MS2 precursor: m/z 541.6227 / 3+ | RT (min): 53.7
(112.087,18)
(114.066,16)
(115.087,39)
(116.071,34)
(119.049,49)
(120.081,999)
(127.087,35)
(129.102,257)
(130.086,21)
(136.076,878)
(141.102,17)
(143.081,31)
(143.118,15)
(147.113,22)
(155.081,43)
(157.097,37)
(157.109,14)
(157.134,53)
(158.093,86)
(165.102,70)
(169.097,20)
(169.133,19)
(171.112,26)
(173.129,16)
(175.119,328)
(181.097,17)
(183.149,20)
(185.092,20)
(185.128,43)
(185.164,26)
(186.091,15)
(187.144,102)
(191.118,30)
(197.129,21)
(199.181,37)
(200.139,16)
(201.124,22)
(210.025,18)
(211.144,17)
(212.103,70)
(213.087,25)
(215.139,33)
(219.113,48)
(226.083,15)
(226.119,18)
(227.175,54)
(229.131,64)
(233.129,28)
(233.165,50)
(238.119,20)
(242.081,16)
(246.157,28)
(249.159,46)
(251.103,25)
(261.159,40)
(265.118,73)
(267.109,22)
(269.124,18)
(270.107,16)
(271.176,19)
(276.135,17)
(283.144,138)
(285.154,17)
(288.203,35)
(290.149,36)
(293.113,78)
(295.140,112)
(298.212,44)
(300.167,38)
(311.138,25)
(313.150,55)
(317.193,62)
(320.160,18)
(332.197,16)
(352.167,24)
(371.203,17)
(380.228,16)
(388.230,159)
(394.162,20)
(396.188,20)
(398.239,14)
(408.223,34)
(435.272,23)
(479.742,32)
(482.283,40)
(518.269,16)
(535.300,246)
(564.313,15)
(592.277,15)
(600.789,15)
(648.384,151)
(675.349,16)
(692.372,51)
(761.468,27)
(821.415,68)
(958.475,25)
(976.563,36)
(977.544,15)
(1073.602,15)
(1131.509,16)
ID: GVYETPGGTILFAAAR
Est. probability: 99%
Mods: none
Precursor error: -0.1 ppm
Share of listed intensity explained: 72%
Neutral mass: 1621.846 Da
Interpreted peaks: {"y1": 175.12, "y2": 246.16, "y3": 317.19, "y4": 388.23, "y5": 535.30, "y6": 648.38, "y7": 761.47, "y10": 976.56, "y11": 1073.60, "b2": 157.10, "b3": 320.16, "y1-H2O": 157.11, "y1-NH3": 158.09, "y2-NH3": 229.13, "y3-NH3": 300.17, "y4-NH3": 371.20, "y5-NH3": 518.27, "a2": 129.10, "internal AA-CO": 115.09, "internal PG-CO": 127.09, "internal AA": 143.08, "internal PG": 155.08, "internal TI-CO": 187.14, "internal FA-CO": 191.12, "internal TI-H2O": 197.13, "internal IL-CO": 199.18, "internal PGG": 212.10, "internal TI": 215.14, "internal FA": 219.11, "internal IL": 227.18, "internal LF-CO": 233.17, "internal LF": 261.16, "internal YE-CO": 265.12, "internal FAA": 290.15, "internal YE": 293.11, "internal TPGG": 313.15, "internal LFA": 332.20, "internal YET": 394.16, "Imm-R-NH3": 112.09, "Imm-F": 120.08, "Imm-Y": 136.08}
Likely interfering peptide: FYLAGNHEQEFLR (3+, m/z 541.94): y2 288.20, b2 311.14, y3 435.27, y4 564.31, y5 692.37, y6 821.42, y7 958.48

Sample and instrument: Protein digestion was performed with trypsin. Frag. method: HCD.